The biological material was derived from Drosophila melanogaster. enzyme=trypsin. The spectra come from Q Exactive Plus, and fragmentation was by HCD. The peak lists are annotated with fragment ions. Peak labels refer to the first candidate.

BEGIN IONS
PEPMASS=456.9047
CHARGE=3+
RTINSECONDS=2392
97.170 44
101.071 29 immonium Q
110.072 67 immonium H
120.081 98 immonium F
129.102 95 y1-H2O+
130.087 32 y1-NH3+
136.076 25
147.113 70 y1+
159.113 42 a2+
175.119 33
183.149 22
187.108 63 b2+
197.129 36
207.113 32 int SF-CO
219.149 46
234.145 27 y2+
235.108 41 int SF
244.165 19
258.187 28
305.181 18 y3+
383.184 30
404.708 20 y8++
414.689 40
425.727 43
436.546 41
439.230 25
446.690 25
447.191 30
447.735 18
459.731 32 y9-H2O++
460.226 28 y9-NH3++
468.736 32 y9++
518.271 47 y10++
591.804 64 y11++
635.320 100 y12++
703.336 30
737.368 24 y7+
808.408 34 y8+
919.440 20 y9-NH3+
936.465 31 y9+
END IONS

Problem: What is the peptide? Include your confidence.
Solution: VSFVQASHAHASK
Confidence: 99%

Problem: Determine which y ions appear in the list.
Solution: y1, y2, y3, y7, y8, y9, y10, y11 and y12.

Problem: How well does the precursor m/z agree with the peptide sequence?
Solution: Theoretical m/z = 456.9055, thus error = -1.7 ppm.

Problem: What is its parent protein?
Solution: GTPase-activating protein CdGAPr (CdGAPr, Q9VIS1), residues 791 to 803.